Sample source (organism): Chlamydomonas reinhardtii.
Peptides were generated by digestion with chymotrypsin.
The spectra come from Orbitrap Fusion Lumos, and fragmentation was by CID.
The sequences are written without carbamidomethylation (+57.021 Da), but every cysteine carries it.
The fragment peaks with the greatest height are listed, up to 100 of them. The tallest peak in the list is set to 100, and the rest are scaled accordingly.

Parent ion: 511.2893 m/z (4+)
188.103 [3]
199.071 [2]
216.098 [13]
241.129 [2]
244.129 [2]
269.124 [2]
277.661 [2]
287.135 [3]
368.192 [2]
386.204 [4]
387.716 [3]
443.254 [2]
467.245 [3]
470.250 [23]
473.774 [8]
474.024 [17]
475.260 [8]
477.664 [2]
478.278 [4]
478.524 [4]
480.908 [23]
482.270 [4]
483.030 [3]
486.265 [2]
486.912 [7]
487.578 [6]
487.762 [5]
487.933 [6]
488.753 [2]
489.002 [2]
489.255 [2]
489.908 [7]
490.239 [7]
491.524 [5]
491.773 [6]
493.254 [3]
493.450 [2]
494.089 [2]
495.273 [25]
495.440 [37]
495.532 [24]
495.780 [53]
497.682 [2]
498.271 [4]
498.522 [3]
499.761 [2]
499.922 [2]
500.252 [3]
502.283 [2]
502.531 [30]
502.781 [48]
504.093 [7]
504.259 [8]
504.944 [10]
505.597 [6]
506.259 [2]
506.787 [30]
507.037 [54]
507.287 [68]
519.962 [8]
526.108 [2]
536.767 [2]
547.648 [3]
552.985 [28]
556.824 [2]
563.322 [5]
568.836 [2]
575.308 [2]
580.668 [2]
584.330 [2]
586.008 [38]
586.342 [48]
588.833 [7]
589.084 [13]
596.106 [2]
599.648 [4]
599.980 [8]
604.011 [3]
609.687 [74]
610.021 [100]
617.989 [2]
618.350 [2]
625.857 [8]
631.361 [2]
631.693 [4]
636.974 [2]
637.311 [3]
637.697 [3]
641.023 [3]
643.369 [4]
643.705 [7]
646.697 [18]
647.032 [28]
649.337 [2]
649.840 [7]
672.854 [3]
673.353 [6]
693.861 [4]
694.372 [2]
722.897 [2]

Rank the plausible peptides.
NTAVVIGHNGNIIGKHRKN, almost certain

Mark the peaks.
188.103 [a2], 199.071 [b2-17], 216.098 [b2], 244.129 [y2-17], 269.124 [b3-18], 277.661 [y4^2+], 287.135 [b3], 368.192 [b4-18], 386.204 [b4], 387.716 [b8-18^2+], 482.270 [y13^3+], 506.787 [p-18^4+], 507.037 [p-17^4+], 507.287 [p-17^4+ isotope], 519.962 [y14^3+], 552.985 [y15^3+], 568.836 [y10^2+], 586.008 [y16^3+], 586.342 [y16^3+ isotope], 609.687 [y17^3+], 610.021 [y17^3+ isotope], 625.857 [y11^2+], 643.369 [y18^3+], 643.705 [y18^3+ isotope], 722.897 [y13^2+]

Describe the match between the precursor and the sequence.
The deviation from the calculated m/z of 511.2896 is -0.6 ppm.